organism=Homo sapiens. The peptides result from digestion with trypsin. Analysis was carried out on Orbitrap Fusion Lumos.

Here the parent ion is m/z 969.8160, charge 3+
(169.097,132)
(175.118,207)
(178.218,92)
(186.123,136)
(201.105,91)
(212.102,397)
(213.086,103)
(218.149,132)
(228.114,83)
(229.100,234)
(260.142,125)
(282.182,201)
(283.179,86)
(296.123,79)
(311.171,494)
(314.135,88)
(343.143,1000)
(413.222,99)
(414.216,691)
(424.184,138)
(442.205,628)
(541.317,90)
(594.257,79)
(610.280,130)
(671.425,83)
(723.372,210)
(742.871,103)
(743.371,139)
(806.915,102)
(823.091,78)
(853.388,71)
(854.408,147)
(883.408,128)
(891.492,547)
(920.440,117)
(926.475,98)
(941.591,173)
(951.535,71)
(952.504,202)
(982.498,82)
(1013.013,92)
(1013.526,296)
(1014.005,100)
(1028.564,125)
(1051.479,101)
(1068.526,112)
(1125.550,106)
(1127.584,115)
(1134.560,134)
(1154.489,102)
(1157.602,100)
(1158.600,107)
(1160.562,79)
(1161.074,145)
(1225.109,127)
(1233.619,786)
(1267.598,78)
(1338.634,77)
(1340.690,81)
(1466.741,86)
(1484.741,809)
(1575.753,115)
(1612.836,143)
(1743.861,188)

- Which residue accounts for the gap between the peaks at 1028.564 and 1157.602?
  Here the gap is 129.038, a match for glutamate (E) with its residue mass of 129.043.

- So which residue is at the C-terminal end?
  It is lysine (K).

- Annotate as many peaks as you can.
  218.149 [y2]; 891.492 [y8]; 1028.564 [y9]; 1157.602 [y10]; 1484.741 [y13]; 742.871 [y13++]; 1612.836 [y14]; 806.915 [y14++]; 1743.861 [y15]; 1013.013 [y18++]; 1127.584 [y20++]; 1233.619 [y22++]; 229.100 [b2]; 343.143 [b3]; 442.205 [b4]; 883.408 [b8]; 1051.479 [b10]; 1466.741 [y13-H2O]; 1068.526 [y19-NH3++]; 1225.109 [y22-NH3++]; 201.105 [a2]; 414.216 [a4]; 169.097 [PA internal]; 212.102 [PN internal]; 213.086 [PN[Deamidated] internal]; 260.142 [MK internal]; 282.182 [PAI internal]; 296.123 [PN[Deamidated]T-H2O internal]; 311.171 [PNV internal]; 314.135 [PN[Deamidated]T internal]; 413.222 [PAIM internal]; 541.317 [PAIMK internal]; 610.280 [PN[Deamidated]TQPA internal]; 743.371 [y13++ isotope]; 1158.600 [y10 isotope]

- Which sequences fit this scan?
  MPNVPN[Deamidated]TQPAIMKPTEEHPAYTQIAK - good, 95%

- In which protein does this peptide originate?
  Secretory carrier-associated membrane protein 1 (SCAMP1, O15126), residues 53 to 78.